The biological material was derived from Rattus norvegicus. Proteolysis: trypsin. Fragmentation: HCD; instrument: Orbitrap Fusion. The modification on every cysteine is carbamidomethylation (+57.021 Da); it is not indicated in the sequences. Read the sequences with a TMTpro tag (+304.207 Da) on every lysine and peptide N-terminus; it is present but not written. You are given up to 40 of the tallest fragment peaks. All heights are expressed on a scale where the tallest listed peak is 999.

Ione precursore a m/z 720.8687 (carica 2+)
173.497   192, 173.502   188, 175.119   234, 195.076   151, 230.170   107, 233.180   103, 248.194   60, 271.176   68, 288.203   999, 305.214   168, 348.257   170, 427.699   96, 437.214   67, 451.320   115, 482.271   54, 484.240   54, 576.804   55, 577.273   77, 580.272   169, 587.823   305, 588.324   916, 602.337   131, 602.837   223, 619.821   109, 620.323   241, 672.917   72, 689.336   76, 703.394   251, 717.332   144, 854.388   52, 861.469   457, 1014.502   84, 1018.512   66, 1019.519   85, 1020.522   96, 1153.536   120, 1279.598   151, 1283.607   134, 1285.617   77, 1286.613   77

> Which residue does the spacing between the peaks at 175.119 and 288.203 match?
That is a gap of 113.084, so it matches leucine or isoleucine (L/I) (residue mass 113.084).

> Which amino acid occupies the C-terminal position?
R = arginine.

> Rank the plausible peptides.
1. CDHHIADLR: 0.99

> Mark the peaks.
y1 at 175.119, y2-NH3 at 271.176, y2 at 288.203, tag ion at 305.214, b4²⁺ at 427.699, internal-HIAD at 437.214, b5²⁺ at 484.240, b7²⁺ at 577.273, b2 at 580.272, a3 at 689.336, b3 at 717.332, b4 at 854.388, y7 at 861.469, b7 at 1153.536

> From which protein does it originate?
Growth arrest-specific protein 7 (Gas7, O55148), residues 263 to 271.

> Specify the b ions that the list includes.
b2, b3, b4, b5 and b7.